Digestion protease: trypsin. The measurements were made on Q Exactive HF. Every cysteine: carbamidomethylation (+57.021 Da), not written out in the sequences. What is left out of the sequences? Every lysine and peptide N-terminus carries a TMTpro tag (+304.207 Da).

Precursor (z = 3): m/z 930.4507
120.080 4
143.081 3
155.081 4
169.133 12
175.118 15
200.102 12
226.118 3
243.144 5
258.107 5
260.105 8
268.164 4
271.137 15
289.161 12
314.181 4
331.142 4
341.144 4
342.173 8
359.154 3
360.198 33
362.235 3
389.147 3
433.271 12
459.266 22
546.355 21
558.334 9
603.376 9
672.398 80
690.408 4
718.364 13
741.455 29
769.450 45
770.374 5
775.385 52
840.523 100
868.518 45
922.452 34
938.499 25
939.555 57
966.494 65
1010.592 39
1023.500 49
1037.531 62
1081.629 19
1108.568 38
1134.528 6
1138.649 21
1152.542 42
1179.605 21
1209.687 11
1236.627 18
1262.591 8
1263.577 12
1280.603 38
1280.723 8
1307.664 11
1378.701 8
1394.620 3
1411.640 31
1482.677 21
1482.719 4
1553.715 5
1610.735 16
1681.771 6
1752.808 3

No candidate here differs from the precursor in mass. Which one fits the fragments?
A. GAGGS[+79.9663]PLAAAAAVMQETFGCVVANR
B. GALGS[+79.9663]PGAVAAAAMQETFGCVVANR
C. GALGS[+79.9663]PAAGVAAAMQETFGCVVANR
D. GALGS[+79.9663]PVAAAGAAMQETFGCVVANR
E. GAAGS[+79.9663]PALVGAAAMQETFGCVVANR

Choice D, GALGS[+79.9663]PVAAAGAAMQETFGCVVANR. Count of matched b and y ions: 15 for A, 22 for B, 22 for C, 29 for D and 21 for E.

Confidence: very high
Fragment assignments: 120.080 [Imm-F], 143.081 [internal AA], 175.118 [y1], 200.102 [internal AAG], 258.107 [internal QE], 260.105 [internal MQ], 268.164 [internal PVA], 271.137 [internal AAAG], 289.161 [y2], 331.142 [internal AMQ], 341.144 [internal QET-18], 359.154 [internal QET], 360.198 [y3], 362.235 [b1], 389.147 [internal MQE], 433.271 [b2], 459.266 [y4], 546.355 [b3], 558.334 [y5], 603.376 [b4], 672.398 [b5-98], 718.364 [y6], 769.450 [b6-98], 770.374 [b5], 775.385 [y7], 868.518 [b7-98], 922.452 [y8], 938.499 [a7], 939.555 [b8-98], 966.494 [b7], 1010.592 [b9-98], 1023.500 [y9], 1037.531 [b8], 1081.629 [b10-98], 1108.568 [b9], 1134.528 [y10-18], 1138.649 [b11-98], 1152.542 [y10], 1179.605 [b10], 1209.687 [b12-98], 1236.627 [b11], 1262.591 [y11-18], 1263.577 [y11-17], 1280.603 [y11], 1280.723 [b13-98], 1307.664 [b12], 1378.701 [b13], 1394.620 [y12-17], 1411.640 [y12], 1482.677 [y13], 1553.715 [y14], 1610.735 [y15], 1681.771 [y16], 1752.808 [y17]